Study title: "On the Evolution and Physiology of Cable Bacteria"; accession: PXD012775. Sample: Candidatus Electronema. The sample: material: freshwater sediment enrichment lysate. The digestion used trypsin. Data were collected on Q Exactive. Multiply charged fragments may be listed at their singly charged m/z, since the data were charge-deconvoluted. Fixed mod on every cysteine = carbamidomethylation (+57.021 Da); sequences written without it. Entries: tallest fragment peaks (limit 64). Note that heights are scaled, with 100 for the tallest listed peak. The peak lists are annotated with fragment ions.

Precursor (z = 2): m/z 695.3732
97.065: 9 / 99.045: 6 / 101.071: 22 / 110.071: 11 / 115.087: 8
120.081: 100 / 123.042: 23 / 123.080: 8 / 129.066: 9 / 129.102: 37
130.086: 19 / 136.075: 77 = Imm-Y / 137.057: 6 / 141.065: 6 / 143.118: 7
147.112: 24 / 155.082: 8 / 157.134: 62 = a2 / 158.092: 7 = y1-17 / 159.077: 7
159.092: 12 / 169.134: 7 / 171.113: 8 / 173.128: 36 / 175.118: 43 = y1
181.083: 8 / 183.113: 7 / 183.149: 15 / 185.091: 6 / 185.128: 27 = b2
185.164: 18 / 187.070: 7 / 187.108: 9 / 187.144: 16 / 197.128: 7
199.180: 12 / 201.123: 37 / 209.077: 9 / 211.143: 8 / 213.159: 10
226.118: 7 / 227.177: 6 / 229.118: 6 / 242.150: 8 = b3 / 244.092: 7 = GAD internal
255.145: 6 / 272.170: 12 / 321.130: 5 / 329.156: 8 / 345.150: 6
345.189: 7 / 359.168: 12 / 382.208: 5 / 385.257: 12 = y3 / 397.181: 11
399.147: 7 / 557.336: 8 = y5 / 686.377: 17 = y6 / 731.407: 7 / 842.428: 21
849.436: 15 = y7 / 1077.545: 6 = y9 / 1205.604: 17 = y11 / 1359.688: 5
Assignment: AIGADLYEATPLR
How sure: 0.99
Other candidates: none
Mods: none
Formula: C62H100N16O20
Mass error: +1.3 ppm
Explained intensity: 31%
Protein match: Uncharacterized protein (CDV28_11224, A0A521G204)
Location: 195-207
Order not shown by the fragments: A1-I2, D5-L6, A9-T10, P11-L12